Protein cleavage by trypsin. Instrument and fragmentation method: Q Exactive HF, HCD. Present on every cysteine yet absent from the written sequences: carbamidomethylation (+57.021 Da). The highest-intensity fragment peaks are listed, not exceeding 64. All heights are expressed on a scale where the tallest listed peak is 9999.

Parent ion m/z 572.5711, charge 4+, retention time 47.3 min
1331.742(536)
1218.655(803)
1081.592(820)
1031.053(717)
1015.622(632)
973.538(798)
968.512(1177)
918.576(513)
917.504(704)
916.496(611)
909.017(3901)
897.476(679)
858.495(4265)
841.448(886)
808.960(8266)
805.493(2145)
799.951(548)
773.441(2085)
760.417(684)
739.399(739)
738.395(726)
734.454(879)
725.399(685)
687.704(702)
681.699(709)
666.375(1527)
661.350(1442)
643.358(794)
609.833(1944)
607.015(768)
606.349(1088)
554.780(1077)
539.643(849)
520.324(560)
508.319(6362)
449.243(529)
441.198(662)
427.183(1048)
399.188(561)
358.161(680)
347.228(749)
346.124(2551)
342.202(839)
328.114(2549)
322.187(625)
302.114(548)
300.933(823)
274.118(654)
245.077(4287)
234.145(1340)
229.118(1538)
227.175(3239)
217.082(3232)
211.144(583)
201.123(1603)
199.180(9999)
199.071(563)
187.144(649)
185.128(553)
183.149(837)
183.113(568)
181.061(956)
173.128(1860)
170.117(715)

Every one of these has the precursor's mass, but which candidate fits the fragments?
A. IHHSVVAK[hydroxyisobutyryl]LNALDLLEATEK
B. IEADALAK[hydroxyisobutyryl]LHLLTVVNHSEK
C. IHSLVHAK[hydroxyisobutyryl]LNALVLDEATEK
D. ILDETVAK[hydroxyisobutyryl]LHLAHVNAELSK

Choice D, ILDETVAK[hydroxyisobutyryl]LHLAHVNAELSK.

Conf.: good, 90%
Interpreted peaks: 199.180 is a2, 808.960 is y14++, 245.077 is DE internal, 858.495 is y15++, 909.017 is y16++, 227.175 is b2, 217.082 is DE-CO internal, 346.124 is DET internal, 328.114 is DET-H2O internal, 773.441 is y13++, 609.833 is y11++, 173.128 is TV-CO internal, 201.123 is TV internal, 229.118 is LD internal, 666.375 is y12++, 661.350 is y6, 234.145 is y2, 968.512 is y9, 606.349 is y16+++, 539.643 is y14+++, 342.202 is b3, 1081.592 is y10, 1218.655 is y11, 973.538 is y17++, 347.228 is y3, 1031.053 is y18++, 687.704 is y18+++, 725.399 is y19+++, 760.417 is y7, 358.161 is LDE internal, 897.476 is y8, 322.187 is HLA internal, 183.113 is TV-H2O internal, 185.128 is LA internal, 799.951 is y14-H2O++, 1331.742 is y12, 449.243 is y8++